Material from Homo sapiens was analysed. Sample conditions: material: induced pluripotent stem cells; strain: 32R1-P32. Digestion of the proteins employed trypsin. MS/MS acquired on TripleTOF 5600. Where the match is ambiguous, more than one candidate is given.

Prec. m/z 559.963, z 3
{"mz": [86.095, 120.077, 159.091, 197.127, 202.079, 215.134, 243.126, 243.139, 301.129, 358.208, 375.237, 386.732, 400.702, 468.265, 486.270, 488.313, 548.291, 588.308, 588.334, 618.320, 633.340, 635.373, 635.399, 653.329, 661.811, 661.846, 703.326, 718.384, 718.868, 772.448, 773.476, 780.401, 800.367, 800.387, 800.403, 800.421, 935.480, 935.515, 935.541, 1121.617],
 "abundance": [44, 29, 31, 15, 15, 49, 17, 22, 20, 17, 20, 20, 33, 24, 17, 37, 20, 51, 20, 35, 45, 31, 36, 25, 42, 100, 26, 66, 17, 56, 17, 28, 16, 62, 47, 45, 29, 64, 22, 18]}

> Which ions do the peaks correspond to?
ion	m/z
L/I immonium	86.10
W immonium	159.09
b2	243.14
internal NW	301.13
y3-NH3	358.21
y3	375.24
y6^2	386.73
y7^2	468.27
y4	488.31
y9^2	618.32
y5	635.40
y10-NH3^2	653.33
y10^2	661.85
y11^2	718.38
y6	772.45
y7	935.52
y8	1121.62

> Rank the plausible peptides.
#1 ELLSNWYHFLVTR: 99%

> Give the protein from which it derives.
Nuclear pore complex protein Nup85 (NUP85, Q9BW27), residues 299 to 311.

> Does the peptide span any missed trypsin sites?
No, none.